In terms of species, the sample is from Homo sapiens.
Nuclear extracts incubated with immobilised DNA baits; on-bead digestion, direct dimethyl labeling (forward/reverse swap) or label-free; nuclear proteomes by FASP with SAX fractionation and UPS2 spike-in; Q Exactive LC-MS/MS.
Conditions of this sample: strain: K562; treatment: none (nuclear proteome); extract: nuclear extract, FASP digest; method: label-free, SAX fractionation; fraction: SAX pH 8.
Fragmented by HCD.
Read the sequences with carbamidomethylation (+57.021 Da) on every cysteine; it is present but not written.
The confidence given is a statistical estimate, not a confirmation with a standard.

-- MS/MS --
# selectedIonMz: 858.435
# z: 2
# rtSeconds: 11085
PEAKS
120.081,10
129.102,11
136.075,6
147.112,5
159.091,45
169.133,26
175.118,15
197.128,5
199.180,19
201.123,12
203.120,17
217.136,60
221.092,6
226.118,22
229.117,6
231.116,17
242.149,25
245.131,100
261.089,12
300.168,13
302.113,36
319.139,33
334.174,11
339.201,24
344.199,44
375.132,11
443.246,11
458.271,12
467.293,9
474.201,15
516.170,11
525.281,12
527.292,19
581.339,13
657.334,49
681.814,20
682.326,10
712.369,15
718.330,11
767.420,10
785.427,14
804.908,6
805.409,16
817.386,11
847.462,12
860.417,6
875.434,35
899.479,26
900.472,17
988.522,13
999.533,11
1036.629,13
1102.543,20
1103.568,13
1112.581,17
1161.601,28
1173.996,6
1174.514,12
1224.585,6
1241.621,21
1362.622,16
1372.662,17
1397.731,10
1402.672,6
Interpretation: IMVMENVNKPQLWN
Confidence: 99%
Elemental formula: C76H122N20O21S2
Calculated monoisotopic mass: 1714.8535 Da
Backbone bonds with an ion: 9 of 13
Protein match: General transcription factor 3C polypeptide 3 (GTF3C3, Q9Y5Q9)
Taxon: Homo sapiens
Precursor neutral mass: 1714.855 Da
Order not fixed by the main ion series: I1-M2, P10-L12, W13-N14
Fragment assignments:
ion	m/z
b2	245.131
a2	217.136
y5	657.334
imm. W	159.091
b3	344.199
y2-NH3	302.113
y2	319.139
int QL	242.149
int PQL	339.201
int PQ	226.118
y10	1241.621
int MV	231.116
int MV-CO	203.120
y11	1372.662
y9	1112.581
int VMEN	474.201
y6	785.427
int LW	300.168
int ME	261.089
int PQLW	525.281
b6	718.330
b7	817.386
int MEN	375.132
b12	1397.731
int KPQL	467.293